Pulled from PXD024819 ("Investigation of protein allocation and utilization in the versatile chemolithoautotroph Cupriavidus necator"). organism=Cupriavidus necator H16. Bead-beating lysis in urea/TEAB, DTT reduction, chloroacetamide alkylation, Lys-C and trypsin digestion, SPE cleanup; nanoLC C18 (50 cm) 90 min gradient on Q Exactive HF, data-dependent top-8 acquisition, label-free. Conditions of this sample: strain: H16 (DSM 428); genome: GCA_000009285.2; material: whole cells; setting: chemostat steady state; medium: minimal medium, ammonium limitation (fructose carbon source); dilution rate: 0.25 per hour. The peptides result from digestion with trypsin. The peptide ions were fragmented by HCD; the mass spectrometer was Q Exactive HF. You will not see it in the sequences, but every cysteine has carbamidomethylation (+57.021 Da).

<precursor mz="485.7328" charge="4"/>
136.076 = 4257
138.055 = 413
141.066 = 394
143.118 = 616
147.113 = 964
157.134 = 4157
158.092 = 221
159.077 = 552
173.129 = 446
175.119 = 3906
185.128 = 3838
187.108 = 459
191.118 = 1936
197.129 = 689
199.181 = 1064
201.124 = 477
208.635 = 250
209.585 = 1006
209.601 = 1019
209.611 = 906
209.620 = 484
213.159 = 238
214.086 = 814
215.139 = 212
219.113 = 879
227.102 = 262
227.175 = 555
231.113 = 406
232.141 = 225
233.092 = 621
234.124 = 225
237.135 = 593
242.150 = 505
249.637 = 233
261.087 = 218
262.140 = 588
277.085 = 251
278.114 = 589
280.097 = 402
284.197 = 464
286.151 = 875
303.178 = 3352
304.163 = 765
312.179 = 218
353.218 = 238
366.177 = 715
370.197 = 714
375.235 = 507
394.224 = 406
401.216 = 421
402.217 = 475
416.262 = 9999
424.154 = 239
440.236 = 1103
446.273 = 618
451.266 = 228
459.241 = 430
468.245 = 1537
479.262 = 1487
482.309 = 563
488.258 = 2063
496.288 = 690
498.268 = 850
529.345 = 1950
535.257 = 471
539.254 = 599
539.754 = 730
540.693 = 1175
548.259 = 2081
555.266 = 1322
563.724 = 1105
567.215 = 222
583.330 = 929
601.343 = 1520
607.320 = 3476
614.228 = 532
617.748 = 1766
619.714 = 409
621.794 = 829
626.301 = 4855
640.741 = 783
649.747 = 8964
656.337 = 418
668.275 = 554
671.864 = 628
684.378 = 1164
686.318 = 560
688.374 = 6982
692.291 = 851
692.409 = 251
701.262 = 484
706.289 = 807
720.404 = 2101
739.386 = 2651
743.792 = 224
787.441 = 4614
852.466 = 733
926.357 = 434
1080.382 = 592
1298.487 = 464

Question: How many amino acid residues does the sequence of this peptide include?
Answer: It contains 17 residues.

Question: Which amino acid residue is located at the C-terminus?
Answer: It is arginine (R).

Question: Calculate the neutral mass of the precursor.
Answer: 1938.902 Da, found by subtracting 1.00728 from the m/z and multiplying the difference by 4.

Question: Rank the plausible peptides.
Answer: AFNDM(+15.99)HGHAEGDLILQR - 99%

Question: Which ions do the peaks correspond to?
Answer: [(158.092, "y1-NH3"), (175.119, "y1"), (191.118, "a2"), (208.635, "y3^2"), (219.113, "b2"), (286.151, "y2-NH3"), (303.178, "y2"), (416.262, "y3"), (529.345, "y4"), (563.724, "b10^2"), (640.741, "b12-H2O^2"), (649.747, "b12^2"), (668.275, "b6-CH4SO"), (706.289, "b13^2"), (926.357, "b8"), (1298.487, "b12")]